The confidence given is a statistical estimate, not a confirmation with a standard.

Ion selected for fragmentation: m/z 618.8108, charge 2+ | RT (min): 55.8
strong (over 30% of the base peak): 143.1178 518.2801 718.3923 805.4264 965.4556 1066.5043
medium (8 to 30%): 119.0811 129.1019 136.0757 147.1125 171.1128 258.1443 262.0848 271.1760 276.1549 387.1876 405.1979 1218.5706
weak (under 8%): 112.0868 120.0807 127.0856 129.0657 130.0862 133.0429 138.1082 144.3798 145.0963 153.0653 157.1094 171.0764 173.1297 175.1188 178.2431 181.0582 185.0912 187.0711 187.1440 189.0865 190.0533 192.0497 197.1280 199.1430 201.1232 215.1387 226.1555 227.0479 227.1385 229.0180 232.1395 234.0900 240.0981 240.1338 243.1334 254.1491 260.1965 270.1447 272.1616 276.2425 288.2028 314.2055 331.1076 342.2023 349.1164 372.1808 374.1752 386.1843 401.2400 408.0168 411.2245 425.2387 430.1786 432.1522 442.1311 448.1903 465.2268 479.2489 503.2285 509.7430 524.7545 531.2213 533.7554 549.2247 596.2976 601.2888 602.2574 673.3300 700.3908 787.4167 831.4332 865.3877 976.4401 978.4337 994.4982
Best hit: GLTC[+57.0215]STVLEEK
Probability correct: 99%
Modified residues: carbamidomethylation on C4
Molecular formula: C51H89N13O20S
Monoisotopic mass: 1235.6068 Da
Precursor mass error: +0.2 ppm
Protein match: Persulfide dioxygenase ETHE1, mitochondrial (g.29162, A0A1B6FJV1)
Location: 239-249
Order not fixed by the main ion series: G1-L2, T6-V7
Interpreted peaks:
| m/z | ion |
|---|---|
| 147.11 | y1 |
| 276.15 | y2 |
| 405.20 | y3 |
| 518.28 | y4 |
| 718.39 | y6 |
| 805.43 | y7 |
| 965.46 | y8 |
| 1066.50 | y9 |
| 533.76 | y9(2+) |
| 171.11 | b2 |
| 272.16 | b3 |
| 129.10 | y1-H2O |
| 130.09 | y1-NH3 |
| 258.14 | y2-H2O |
| 387.19 | y3-H2O |
| 700.39 | y6-H2O |
| 787.42 | y7-H2O |
| 524.75 | y9-H2O(2+) |
| 254.15 | b3-H2O |
| 602.26 | b6-H2O |
| 143.12 | a2 |
| 171.08 | ST-H2O internal |
| 173.13 | TV-CO internal |
| 187.14 | LT-CO internal |
| 189.09 | ST internal |
| 197.13 | LT-H2O internal |
| 201.12 | TV internal |
| 215.14 | LT internal |
| 234.09 | TC[+57.0215]-CO internal |
| 243.13 | LE internal |
| 262.08 | TC[+57.0215] internal |
| 314.21 | TVL internal |
| 331.11 | TC[+57.0215]S-H2O internal |
| 342.20 | VLE internal |
| 349.12 | TC[+57.0215]S internal |
| 401.24 | STVL internal |
| 133.04 | immonium C(cam) |

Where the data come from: Recorded for this sample: organism: Cuerna striata; material: spermatostyles (pooled from several males); extract: SDS-PAGE gel slice, in-gel tryptic digest; fraction: gel slice 3. The sample was digested using trypsin. MS used: Orbitrap Fusion Lumos.